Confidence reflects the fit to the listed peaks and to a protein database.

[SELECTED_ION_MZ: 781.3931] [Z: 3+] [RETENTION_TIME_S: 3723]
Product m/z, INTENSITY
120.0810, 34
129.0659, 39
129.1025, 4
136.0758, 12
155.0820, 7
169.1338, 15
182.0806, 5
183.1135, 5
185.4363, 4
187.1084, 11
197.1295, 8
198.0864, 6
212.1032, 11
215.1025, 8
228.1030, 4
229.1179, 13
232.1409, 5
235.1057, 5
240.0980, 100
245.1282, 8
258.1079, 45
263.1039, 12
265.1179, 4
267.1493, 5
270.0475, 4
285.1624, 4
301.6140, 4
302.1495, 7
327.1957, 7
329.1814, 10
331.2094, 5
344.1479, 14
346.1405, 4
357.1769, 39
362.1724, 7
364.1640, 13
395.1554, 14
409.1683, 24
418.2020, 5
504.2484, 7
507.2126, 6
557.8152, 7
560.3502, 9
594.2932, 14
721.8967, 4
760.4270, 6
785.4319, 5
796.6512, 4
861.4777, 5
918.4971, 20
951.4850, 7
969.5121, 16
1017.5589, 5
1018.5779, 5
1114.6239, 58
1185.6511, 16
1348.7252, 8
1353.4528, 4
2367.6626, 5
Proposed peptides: {"[Acetyl]-SQVFFDVEYAPVGTAETKVGR": "99%"}
Modified residues: acetylation on the N-terminus
Precursor error: -0.7 ppm
Share of listed intensity explained: 65%
Backbone bonds with an ion: 13 of 20
Ions assigned: y2 +GR at 232.1409, y3 +V at 331.2094, y5 +TK at 560.3502, y7 +AE at 760.4270, y8 +T at 861.4777, y9 +G at 918.4971, y10 +V at 1017.5589, y11 +P at 1114.6239, y11^2+ at 557.8152, y12 +A at 1185.6511, y13 +Y at 1348.7252, b2 +[Acetyl]-SQ at 258.1079, b3 +V at 357.1769, b4 +F at 504.2484, b2-H2O at 240.0980, a3 at 329.1814, int. PV-CO at 169.1338, int. DV-CO at 187.1084, int. PV at 197.1295, int. DV at 215.1025, int. VE at 229.1179, int. YA at 235.1057, int. FD at 263.1039, int. DVE at 344.1479, int. FDV at 362.1724, Imm-F at 120.0810, Imm-Y at 136.0758

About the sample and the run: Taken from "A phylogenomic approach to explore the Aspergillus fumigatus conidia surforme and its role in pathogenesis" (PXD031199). Proteins were digested with trypsin. Spectra from Q Exactive HF.